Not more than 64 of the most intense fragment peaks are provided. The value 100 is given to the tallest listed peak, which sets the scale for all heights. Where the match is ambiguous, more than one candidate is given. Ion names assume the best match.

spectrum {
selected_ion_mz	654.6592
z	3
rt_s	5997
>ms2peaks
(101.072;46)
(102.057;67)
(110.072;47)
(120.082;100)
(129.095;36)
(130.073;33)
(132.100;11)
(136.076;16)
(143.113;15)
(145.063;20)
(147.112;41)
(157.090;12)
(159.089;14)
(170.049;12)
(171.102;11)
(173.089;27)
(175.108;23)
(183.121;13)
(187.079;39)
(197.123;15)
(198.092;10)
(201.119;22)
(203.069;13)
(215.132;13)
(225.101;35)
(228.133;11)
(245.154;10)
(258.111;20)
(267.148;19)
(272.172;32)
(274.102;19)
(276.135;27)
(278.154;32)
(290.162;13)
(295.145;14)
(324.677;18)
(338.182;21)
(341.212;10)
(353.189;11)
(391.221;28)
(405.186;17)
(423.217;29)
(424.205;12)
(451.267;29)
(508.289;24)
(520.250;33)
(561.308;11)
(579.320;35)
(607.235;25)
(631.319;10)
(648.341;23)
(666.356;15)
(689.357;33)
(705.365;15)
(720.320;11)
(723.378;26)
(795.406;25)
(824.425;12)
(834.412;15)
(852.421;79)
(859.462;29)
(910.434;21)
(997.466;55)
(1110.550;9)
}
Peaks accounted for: y1 (147.112), y2 (278.154), y5 (648.341), y6 (795.406), y7 (910.434), y8 (997.466), y9 (1110.550), b2 (225.101), b3 (338.182), b4 (451.267), b5 (508.289), b6 (579.320), b7 (666.356), b8 (723.378), b9 (852.421), b8-H2O (705.365), b8-H2O^2 (353.189), b9-H2O (834.412), a9 (824.425), int(QE) (258.111), int(SGE) (274.102), int(FQ) (276.135), Q immonium (101.072), H immonium (110.072), F immonium (120.082)
Match: HSLLGASGEISDFQEIMK
Estimated probability: 0.99
Calculated mass: 1960.9564 Da | Mass error: -0.3 ppm | Explained intensity: 50%

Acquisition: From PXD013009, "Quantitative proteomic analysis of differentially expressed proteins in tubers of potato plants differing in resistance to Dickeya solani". Taxonomy: Solanum tuberosum. Recorded for this sample: material: tuber tissue. The peptides come from proteins digested with trypsin. Data were collected on Q Exactive.